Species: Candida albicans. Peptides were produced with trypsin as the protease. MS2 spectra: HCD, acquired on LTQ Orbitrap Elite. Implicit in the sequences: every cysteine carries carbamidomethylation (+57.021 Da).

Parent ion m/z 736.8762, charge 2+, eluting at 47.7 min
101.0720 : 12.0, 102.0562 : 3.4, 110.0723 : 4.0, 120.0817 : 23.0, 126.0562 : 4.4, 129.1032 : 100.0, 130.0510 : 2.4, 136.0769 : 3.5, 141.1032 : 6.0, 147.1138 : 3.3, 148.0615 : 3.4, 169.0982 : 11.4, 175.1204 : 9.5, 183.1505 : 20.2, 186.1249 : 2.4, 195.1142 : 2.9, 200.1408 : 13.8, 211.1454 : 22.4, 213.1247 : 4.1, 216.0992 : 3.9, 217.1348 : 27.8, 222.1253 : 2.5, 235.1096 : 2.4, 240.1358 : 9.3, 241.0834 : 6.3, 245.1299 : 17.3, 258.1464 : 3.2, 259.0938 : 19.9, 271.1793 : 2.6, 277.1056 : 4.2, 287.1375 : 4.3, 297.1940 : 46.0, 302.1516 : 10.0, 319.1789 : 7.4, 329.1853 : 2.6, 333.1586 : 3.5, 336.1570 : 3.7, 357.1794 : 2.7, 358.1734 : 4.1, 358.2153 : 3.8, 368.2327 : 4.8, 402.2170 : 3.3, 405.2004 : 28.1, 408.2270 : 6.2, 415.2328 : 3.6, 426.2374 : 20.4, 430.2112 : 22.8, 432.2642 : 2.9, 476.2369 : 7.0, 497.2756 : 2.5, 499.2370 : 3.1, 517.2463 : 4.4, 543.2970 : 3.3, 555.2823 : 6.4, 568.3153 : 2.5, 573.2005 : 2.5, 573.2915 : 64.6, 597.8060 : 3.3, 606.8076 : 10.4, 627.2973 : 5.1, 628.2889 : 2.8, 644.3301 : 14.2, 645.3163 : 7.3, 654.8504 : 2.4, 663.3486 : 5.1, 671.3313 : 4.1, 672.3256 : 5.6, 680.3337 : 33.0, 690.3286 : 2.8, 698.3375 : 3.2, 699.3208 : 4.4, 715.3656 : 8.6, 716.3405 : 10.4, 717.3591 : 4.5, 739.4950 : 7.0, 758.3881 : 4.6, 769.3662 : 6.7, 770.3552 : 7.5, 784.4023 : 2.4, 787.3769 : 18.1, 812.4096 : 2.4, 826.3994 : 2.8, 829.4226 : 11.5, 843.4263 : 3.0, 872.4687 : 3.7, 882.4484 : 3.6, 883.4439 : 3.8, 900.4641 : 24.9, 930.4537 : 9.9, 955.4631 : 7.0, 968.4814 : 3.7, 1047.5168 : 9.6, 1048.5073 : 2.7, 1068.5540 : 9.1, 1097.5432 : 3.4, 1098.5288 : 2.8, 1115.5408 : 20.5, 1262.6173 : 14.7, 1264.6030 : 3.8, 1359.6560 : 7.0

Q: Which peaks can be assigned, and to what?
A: 148.0615 is y1 +E; 277.1056 is y2 +E; 405.2004 is y3 +K; 476.2369 is y4 +A; 573.2915 is y5 +P; 644.3301 is y6 +A; 715.3656 is y7 +A; 843.4263 is y8 +Q; 930.4537 is y9 +S; 1115.5408 is y11 +GQ; 1262.6173 is y12 +F; 1359.6560 is y13 +P; 680.3337 is y13^2+; 211.1454 is b2 +IP; 358.2153 is b3 +F; 415.2328 is b4 +G; 543.2970 is b5 +Q; 758.3881 is b7 +SQ; 829.4226 is b8 +A; 900.4641 is b9 +A; 1068.5540 is b11 +PA; 663.3486 is b13^2+ +KE; 130.0510 is y1-18; 259.0938 is y2-18; 555.2823 is y5-18; 627.2973 is y6-17; 698.3375 is y7-17; 826.3994 is y8-17; 671.3313 is y13-18^2+; 882.4484 is b9-18; 883.4439 is b9-17; 183.1505 is a2; 872.4687 is a9; 141.1032 is int. AP-28; 169.0982 is int. AP; 200.1408 is int. AK; 216.0992 is int. QS; 217.1348 is int. PF-28; 240.1358 is int. AAP; 245.1299 is int. PF; 258.1464 is int. KE; 287.1375 is int. SQA; 297.1940 is int. PAK; 302.1516 is int. PFG; 329.1853 is int. AKE; 333.1586 is int. FGQ; 358.1734 is int. SQAA; 368.2327 is int. APAK; 426.2374 is int. PAKE; 430.2112 is int. PFGQ; 517.2463 is int. PFGQS; 101.0720 is Q immonium; 102.0562 is E immonium; 120.0817 is F immonium

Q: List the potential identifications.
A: IPFGQSQAAPAKEE - near certain

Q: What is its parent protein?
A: Uncharacterized protein (CAALFM_C207540WA, A0A1D8PI37), residues 97 to 110.

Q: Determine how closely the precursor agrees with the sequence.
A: Calculated m/z 736.8726 implies an error of +4.8 ppm.

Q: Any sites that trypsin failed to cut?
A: Missed after K12; count 1.